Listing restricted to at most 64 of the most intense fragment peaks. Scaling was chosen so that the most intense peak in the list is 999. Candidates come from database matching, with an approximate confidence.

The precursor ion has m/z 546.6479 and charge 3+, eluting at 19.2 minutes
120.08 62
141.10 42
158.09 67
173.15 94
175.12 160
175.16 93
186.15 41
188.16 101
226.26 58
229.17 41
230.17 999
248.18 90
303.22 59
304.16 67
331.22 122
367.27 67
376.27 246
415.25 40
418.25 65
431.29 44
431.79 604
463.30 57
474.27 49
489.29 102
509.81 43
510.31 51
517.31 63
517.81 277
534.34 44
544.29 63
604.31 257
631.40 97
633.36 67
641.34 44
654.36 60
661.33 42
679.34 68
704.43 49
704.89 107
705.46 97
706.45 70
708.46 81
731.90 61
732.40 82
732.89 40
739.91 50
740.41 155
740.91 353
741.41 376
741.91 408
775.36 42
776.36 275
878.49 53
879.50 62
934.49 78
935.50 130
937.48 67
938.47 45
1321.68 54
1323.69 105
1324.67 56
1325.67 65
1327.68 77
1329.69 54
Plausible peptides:
1. (+229.16)-TSADGN(+0.98)EK(+229.16)K(+229.16)	99%
Modifications: a TMT 6/10/11-plex tag on the N-terminus, deamidation on N6, a TMT 6/10/11-plex tag on K8 and a TMT 6/10/11-plex tag on K9
Elemental formula: C61[13C]12H123N14[15N]3O24
Share of listed intensity explained: 40%
Backbone bonds with an ion: 7 of 8
From protein: 14-3-3 protein gamma (YWHAG, P61981)
Species: Homo sapiens
Observed mass: 1636.922 Da
Residues the ladder does not order: A3-D4
Assigned peaks: 230.17 whole tag; 303.22 a1; 331.22 b1; 367.27 y2^2; 376.27 y1; 418.25 b2; 431.79 y3^2; 517.81 y5^2; 604.31 b4; 654.36 y8^2; 661.33 b5; 776.36 b6

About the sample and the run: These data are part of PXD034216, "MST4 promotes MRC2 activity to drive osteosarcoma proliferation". Species: Homo sapiens. Sample details: strain: SaOS-2; material: osteosarcoma cells; tmt mix: MST4 overexpression and empty vector control, three replicates each. Protease: trypsin. The peptide ions were fragmented by HCD; the mass spectrometer was Orbitrap Fusion.